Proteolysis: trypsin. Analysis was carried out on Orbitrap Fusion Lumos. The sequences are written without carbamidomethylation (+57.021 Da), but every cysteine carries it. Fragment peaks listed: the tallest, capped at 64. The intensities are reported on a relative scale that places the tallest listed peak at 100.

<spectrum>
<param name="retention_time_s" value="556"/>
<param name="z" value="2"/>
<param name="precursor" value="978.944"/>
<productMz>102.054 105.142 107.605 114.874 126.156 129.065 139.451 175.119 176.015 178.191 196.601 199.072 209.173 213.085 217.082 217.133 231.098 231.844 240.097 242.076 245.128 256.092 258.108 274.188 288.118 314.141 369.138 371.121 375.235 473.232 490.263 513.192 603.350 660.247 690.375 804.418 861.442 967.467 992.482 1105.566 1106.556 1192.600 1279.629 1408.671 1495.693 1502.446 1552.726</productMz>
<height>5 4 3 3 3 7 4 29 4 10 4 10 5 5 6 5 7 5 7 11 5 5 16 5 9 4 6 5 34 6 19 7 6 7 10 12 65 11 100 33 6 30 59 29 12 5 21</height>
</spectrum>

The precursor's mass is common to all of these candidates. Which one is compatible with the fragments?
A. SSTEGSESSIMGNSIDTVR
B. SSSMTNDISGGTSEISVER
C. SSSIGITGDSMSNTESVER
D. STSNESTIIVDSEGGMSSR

A
The counts of b and y ions that match are 15 for A, 3 for B, 2 for C and 1 for D.

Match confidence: very high, 99%
Peak assignments: [(102.054, "imm E"), (175.119, "y1"), (199.072, "int. SE-H2O"), (213.085, "int. TE-H2O"), (217.082, "int. SE"), (231.098, "int. TE"), (258.108, "b3-H2O"), (274.188, "y2"), (288.118, "int. TEG"), (375.235, "y3"), (473.232, "y4-NH3"), (490.263, "y4"), (603.350, "y5"), (660.247, "b7-H2O"), (690.375, "y6"), (804.418, "y7"), (861.442, "y8"), (992.482, "y9"), (1105.566, "y10"), (1192.600, "y11"), (1279.629, "y12"), (1408.671, "y13"), (1495.693, "y14"), (1552.726, "y15")]